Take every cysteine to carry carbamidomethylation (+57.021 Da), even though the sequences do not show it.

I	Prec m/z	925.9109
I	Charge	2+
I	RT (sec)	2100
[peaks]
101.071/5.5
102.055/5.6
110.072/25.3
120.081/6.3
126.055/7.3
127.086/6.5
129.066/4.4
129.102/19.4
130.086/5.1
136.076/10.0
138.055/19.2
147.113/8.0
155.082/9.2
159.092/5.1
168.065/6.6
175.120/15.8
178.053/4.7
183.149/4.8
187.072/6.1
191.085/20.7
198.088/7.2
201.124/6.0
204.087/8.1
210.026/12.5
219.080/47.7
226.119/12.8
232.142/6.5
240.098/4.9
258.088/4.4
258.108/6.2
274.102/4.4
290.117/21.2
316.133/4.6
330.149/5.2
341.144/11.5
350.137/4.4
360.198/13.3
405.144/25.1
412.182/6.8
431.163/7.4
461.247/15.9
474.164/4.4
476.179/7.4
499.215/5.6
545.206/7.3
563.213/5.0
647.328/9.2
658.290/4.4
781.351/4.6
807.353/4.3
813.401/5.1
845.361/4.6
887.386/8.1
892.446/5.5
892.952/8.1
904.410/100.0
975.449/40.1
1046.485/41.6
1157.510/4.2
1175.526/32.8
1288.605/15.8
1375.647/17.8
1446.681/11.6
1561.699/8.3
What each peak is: internal GA-CO 101.071, imm. E 102.055, internal GA 129.066, b2-CH4SO 155.082, imm. W 159.092, y1 175.120, internal AD 187.072, a2 191.085, internal SL 201.124, b2 219.080, b3-CH4SO 226.119, y2 232.142, internal PC 258.088, internal AAD 258.108, internal DAS 274.102, b3 290.117, b4-CH4SO 341.144, y4 360.198, b4 405.144, b5-CH4SO 412.182, y5 461.247, b5 476.179, b6-CH4SO 499.215, b6-H2O 545.206, b6 563.213, y6 647.328, b7-H2O 658.290, y15++ 781.351, y7 807.353, y8-NH3 887.386, y8 904.410, y9 975.449, y10 1046.485, y11-H2O 1157.510, y11 1175.526, y12 1288.605, y13 1375.647, y14 1446.681, y15 1561.699
What it could be: {"M[Oxidation]AADASLEAAPCWTGAGR": "near certain"}
Formula: C76H119N23O27S2
Monoisotopic mass: 1849.8087 Da
Precursor mass error: -0.8 ppm
Share of listed intensity explained: 74%
Bonds covered: 15 of 17
Residues the ladder does not order: M1-A2, G15-A16

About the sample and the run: Sample origin: Homo sapiens. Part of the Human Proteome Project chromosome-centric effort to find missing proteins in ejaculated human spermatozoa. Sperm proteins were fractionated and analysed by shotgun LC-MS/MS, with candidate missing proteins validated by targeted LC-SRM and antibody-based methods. Sample details: material: ejaculated spermatozoa. The protein sample was treated with trypsin for digestion. Fragmented by HCD.